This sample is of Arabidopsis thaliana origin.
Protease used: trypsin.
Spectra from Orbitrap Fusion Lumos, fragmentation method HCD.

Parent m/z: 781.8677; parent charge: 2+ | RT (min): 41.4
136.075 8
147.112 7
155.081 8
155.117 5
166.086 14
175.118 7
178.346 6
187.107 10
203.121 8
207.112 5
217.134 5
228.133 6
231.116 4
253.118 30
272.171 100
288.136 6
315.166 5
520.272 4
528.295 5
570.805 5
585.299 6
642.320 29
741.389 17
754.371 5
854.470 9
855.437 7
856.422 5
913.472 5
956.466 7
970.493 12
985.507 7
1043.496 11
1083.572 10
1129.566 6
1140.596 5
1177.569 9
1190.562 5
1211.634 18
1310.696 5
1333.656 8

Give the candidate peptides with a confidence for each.
GGFGDGSMLVGPTDPR
Probability: 99%

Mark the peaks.
155.081 int. GP, 175.118 y1, 272.171 y2, 585.299 y5, 642.320 y6, 741.389 y7, 854.470 y8, 985.507 y9, 1129.566 y11
Likely co-fragmented peptide: FAGPFSTTSFSTNAK, charge 2, m/z 781.88; its peaks: 147.112 y1, 520.272 y5, 754.371 y7, 956.466 y9, 1043.496 y10, 1190.562 y11